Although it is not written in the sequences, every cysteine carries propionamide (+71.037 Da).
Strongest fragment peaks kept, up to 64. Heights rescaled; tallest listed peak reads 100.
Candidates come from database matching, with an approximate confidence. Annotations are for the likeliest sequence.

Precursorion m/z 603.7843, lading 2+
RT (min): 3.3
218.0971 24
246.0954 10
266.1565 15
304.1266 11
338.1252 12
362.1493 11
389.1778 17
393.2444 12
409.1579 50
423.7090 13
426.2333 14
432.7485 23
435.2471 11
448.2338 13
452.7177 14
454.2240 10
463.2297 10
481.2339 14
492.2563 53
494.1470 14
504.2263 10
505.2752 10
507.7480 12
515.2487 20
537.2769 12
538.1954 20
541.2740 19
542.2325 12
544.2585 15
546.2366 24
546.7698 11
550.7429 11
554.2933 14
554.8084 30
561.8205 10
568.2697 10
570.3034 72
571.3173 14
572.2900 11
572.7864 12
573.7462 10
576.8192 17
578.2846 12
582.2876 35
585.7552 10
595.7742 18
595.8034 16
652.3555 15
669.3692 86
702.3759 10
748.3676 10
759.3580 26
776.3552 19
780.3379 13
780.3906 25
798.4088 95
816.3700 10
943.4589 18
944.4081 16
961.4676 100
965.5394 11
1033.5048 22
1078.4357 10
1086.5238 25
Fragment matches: 570.30 = y5, 669.37 = y6, 798.41 = y7, 961.47 = y8, 481.23 = y8^2+, 246.10 = b2, 409.16 = b3, 538.20 = b4, 780.39 = y7-18, 943.46 = y8-18, 507.75 = y9-18^2+, 218.10 = a2
Leading candidate: CAYEVSQAHK
Probability: 0.90
Next best: none close
Theoretical neutral mass: 1205.5499 Da | Precursor mass error: +3.4 ppm | Share of listed intensity explained: 40% | Backbone bonds with an ion: 4 of 9 | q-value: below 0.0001 | From protein: Syntaxin-binding protein 3 (STXBP3, O00186) | Residues: 546-555 | Taxon: Homo sapiens | Residues whose order the peaks leave open: C1-A2, S6-K10

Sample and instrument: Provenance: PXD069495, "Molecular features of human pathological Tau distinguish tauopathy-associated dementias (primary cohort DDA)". The sample under study is from Homo sapiens. Sample conditions: material: cerebral cortex; clinical group: chronic traumatic encephalopathy; extract: sarkosyl-insoluble fraction. The enzyme used for digestion was trypsin. Tandem mass spectra were obtained on timsTOF Pro.